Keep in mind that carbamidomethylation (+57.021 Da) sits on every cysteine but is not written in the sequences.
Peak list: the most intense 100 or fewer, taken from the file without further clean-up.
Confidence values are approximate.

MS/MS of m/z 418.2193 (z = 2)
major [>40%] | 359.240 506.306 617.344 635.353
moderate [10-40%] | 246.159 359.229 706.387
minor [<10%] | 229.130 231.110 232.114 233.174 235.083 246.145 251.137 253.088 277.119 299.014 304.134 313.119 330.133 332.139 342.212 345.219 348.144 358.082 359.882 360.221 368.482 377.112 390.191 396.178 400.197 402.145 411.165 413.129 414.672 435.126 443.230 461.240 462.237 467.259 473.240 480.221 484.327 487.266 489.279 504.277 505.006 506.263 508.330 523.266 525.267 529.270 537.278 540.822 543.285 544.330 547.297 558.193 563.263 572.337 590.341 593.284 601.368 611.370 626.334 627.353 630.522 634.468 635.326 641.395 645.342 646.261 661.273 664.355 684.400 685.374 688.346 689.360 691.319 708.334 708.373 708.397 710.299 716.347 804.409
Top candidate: EAEFLAR (prob. 0.98)
PTMs: none
Mass error: +0.6 ppm
Matched intensity: 58%
Backbone bonds with an ion: 5 of 6
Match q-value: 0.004
From protein: ATP synthase subunit alpha (atpA, B8H5I2)
Taxon: Caulobacter vibrioides
Peptide ends: one end was not made by the enzyme
Matched peaks: 246.159 -> y(2) | 359.240 -> y(3) | 506.306 -> y(4) | 635.353 -> y(5) | 706.387 -> y(6) | 330.133 -> b(3) | 229.130 -> y(2)-NH3 | 342.212 -> y(3)-NH3 | 489.279 -> y(4)-NH3 | 617.344 -> y(5)-H2O | 689.360 -> y(6)-NH3 | 277.119 -> internal EF | 461.240 -> internal AEFL

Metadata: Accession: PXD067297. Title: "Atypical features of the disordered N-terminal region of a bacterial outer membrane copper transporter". Organism of origin: Caulobacter vibrioides NA1000. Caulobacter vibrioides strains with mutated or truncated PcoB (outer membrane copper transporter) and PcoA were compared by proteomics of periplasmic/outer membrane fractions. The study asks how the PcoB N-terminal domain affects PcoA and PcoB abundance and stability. Enzymatic digestion was performed using trypsin. What were the spectra measured on? timsTOF Pro.